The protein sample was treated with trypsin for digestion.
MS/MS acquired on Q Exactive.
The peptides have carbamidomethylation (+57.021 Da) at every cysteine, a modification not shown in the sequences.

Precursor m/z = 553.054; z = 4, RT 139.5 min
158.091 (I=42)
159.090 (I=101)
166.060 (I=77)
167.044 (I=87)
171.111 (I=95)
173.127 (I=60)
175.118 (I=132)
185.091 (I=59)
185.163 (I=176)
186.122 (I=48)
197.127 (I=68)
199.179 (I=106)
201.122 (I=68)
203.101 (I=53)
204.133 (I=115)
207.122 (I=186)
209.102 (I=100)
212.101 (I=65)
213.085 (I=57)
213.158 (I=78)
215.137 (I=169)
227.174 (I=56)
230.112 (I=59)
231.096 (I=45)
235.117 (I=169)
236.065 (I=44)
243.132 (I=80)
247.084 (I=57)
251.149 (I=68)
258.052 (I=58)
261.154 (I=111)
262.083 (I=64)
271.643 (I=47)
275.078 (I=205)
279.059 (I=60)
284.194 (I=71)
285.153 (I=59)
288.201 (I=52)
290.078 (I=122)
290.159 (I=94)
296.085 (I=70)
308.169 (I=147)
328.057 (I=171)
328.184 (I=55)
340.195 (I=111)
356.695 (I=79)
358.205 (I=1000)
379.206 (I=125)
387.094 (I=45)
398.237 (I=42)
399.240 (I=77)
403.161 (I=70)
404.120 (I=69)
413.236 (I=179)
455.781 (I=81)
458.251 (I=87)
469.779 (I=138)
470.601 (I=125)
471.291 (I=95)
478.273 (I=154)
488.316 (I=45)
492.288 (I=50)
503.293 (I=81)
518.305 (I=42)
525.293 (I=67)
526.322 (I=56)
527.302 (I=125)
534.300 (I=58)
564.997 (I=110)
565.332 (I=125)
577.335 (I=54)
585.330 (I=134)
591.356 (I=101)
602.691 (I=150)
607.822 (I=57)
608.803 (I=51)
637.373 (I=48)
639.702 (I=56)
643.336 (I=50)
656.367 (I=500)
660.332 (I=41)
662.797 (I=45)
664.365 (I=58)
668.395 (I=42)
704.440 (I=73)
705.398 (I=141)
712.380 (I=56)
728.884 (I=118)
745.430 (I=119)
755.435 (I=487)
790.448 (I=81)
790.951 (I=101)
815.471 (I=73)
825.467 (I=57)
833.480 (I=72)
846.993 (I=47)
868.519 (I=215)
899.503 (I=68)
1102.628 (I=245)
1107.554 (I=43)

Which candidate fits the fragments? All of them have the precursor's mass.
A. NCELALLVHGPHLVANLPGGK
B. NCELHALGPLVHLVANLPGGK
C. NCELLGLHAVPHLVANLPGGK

The answer is C. Matched b and y ions by option: 16 for A, 14 for B and 20 for C.

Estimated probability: 0.99
Assigned peaks:
m/z 171.111: int(LG)
m/z 185.163: int(LV-CO)
m/z 186.122: y2-H2O
m/z 197.127: int(VP)
m/z 199.179: int(LL-CO)
m/z 204.133: y2
m/z 207.122: int(PH-CO)
m/z 209.102: int(HA)
m/z 212.101: int(PGG)
m/z 213.158: int(LV)
m/z 215.137: int(EL-CO)
m/z 227.174: int(LL)
m/z 235.117: int(PH)
m/z 243.132: int(EL)
m/z 247.084: a2
m/z 251.149: int(LH)
m/z 258.052: b2-NH3
m/z 261.154: y3
m/z 262.083: int(CE-CO)
m/z 275.078: b2
m/z 284.194: int(LLG)
m/z 285.153: int(VAN)
m/z 290.078: int(CE)
m/z 308.169: int(GLH)
m/z 340.195: y4-H2O
m/z 358.205: y4
m/z 379.206: int(GLHA)
m/z 387.094: b3-NH3
m/z 398.237: int(LVAN)
m/z 403.161: int(CEL)
m/z 404.120: b3
m/z 413.236: int(ELLG)
m/z 470.601: y14+++
m/z 471.291: y5
m/z 503.293: y10++
m/z 518.305: int(PHLVA)
m/z 527.302: y16+++
m/z 564.997: y17+++
m/z 565.332: y17+++ 13C
m/z 585.330: y6
m/z 602.691: y18+++
m/z 656.367: y7
m/z 705.398: y14++
m/z 755.435: y8
m/z 790.448: y16++
m/z 790.951: y16++ 13C
m/z 846.993: y17++
m/z 868.519: y9
m/z 1102.628: y11
m/z 1107.554: b10